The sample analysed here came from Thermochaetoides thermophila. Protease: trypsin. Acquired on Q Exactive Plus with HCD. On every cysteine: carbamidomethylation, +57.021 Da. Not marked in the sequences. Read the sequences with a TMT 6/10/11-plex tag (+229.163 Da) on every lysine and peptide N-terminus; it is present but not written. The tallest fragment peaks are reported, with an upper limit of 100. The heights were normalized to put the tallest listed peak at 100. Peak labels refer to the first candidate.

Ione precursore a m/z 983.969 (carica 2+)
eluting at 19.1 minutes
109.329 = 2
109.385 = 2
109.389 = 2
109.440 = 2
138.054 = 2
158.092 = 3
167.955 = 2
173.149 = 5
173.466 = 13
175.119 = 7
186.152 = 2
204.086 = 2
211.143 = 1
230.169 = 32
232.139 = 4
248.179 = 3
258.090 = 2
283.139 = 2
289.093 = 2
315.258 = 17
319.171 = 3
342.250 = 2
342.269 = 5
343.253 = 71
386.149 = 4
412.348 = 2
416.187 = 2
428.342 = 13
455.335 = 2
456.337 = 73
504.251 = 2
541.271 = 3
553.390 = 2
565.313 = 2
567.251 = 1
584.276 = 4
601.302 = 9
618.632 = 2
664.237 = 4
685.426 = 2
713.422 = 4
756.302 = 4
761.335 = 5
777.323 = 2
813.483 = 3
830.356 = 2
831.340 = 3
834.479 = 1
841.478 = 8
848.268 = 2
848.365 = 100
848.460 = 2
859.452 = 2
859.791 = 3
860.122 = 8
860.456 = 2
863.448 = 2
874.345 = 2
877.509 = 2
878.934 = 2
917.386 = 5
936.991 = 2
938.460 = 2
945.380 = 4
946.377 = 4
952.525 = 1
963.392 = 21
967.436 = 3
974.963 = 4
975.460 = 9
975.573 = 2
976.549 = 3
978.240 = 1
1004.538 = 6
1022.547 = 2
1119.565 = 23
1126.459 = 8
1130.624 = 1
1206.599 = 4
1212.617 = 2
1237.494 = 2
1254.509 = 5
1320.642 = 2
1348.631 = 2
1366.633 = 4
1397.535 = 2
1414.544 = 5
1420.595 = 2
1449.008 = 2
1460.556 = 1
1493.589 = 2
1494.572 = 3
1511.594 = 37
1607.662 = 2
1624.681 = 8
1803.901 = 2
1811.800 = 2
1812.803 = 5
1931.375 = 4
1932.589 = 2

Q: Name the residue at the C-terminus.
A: Arginine, i.e. R.

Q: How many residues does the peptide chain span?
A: The peptide has 15 residues.

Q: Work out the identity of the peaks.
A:
848.365,y8
456.337,b2
343.253,b1
1511.594,y13
230.169,cleaved tag
1119.565,b7
963.392,y9
315.258,a1
428.342,a2
975.460,parent-NH3²⁺
601.302,y6
1624.681,y14
841.478,b5
1126.459,y10
175.119,y1
1004.538,b6
761.335,y7
1254.509,y11
1414.544,y12
946.377,y9-H2O M+1
232.139,y2
974.963,parent-H2O²⁺
386.149,internal PCQ
1206.599,b8
664.237,internal PCQYN(deam)
713.422,b4
1366.633,b9
945.380,y9-H2O
756.302,y13²⁺
584.276,y6-NH3
1494.572,y13-NH3
976.549,a6
813.483,a5
319.171,y3
831.340,y8-NH3
158.092,y1-NH3
830.356,y8-H2O
553.390,b3
1493.589,y13-H2O
258.090,internal PC
685.426,a4
1348.631,b9-H2O
1237.494,y11-NH3
416.187,y4-NH3
283.139,internal PAN
504.251,y5
1607.662,y14-NH3
289.093,internal CQ
211.143,internal LP

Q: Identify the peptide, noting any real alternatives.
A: LLPCQYN(deam)SCPANSGR
Certainty: 0.99